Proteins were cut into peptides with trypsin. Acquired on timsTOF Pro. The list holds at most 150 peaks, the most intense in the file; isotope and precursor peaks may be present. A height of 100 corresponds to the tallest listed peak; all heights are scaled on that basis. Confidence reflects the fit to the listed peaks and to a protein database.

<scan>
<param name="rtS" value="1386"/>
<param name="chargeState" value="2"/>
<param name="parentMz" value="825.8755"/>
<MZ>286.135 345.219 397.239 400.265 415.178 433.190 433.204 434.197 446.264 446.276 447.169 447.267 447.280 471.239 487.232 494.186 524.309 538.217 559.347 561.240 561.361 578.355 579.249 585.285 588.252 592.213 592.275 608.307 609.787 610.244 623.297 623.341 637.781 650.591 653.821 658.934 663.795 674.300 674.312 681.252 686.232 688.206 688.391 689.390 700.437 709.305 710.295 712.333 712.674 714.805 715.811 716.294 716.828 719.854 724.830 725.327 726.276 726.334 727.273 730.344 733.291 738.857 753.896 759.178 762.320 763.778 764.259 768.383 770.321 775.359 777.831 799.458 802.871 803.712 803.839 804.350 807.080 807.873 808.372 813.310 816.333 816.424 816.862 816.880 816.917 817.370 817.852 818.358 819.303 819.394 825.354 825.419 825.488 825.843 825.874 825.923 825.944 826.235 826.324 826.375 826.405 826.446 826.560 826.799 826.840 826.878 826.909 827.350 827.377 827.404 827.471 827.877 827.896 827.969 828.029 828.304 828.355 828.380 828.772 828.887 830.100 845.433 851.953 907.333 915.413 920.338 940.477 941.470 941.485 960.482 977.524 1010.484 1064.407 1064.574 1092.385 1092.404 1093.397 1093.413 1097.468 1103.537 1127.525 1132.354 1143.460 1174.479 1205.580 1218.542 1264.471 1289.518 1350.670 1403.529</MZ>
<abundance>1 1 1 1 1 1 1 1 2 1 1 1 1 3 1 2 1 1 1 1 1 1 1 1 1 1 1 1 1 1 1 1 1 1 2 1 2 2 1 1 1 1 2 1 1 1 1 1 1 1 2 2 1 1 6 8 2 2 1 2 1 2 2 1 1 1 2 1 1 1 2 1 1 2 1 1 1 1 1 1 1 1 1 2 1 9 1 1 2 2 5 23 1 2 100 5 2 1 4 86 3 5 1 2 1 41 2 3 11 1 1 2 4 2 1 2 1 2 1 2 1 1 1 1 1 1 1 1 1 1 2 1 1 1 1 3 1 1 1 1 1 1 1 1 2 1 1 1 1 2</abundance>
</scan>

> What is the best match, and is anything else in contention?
{"TTTEDYDHEITGLR": 0.99}

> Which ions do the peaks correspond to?
| m/z | ion |
|---|---|
| 286.135 | b3-H2O |
| 345.219 | y3 |
| 415.178 | b4-H2O |
| 433.190 | b4 |
| 446.276 | y4 |
| 447.169 | int. TTED |
| 559.347 | y5 |
| 609.787 | y10 2+ |
| 674.312 | y11 2+ |
| 688.391 | y6 |
| 689.390 | y6 isotope |
| 715.811 | y12-H2O 2+ |
| 724.830 | y12 2+ |
| 725.327 | y12 2+ isotope |
| 775.359 | y13 2+ |
| 816.880 | precursor-H2O 2+ |
| 817.370 | precursor-NH3 2+ |
| 825.874 | precursor 2+ |
| 940.477 | y8 |
| 941.485 | y8 isotope |
| 1064.407 | a9 |
| 1092.404 | b9 |
| 1093.413 | b9 isotope |
| 1103.537 | y9 |
| 1218.542 | y10 |

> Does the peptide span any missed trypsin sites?
It has none.

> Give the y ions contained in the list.
y3, y4, y5, y6, y8, y9, y10, y11, y12 and y13.

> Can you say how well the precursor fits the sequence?
With a calculated m/z of 825.8839, the error comes to -10.2 ppm.